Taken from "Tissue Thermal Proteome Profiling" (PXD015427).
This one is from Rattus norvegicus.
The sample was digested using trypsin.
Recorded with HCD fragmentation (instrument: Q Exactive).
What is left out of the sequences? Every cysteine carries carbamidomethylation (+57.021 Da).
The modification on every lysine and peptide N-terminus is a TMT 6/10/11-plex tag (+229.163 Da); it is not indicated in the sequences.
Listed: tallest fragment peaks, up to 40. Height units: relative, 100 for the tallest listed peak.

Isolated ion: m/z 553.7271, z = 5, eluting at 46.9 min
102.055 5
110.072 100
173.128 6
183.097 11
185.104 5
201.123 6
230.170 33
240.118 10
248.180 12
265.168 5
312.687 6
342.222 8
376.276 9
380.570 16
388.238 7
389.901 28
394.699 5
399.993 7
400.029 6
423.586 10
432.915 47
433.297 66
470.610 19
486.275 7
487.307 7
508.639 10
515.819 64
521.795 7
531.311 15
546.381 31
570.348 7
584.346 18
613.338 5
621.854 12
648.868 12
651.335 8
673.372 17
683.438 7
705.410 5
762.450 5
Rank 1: SAVADKHELLSLASSNHLGK, 99%
Modified residues: only the fixed ones | Calculated monoisotopic mass: 2763.5852 Da | Mass error: +5.0 ppm | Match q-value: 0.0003 | Neutral mass: 2763.599 Da | Order taken from the database: S1-A2, A4-D5, S11-L12, S14-N16
Ions assigned: 102.055 is imm(E), 110.072 is imm(H), 173.128 is internal LS-CO, 201.123 is internal LS, 230.170 is intact tag, 342.222 is y4++, 376.276 is y1+, 388.238 is b2+, 389.901 is b7+++, 432.915 is b8+++, 433.297 is y2+, 470.610 is b9+++, 486.275 is y7++, 487.307 is b3+, 515.819 is b6++, 521.795 is y8++, 546.381 is y3+, 584.346 is b7++, 613.338 is y10-NH3++, 621.854 is y10++, 648.868 is b8++, 673.372 is b5+, 683.438 is y4+, 705.410 is b9++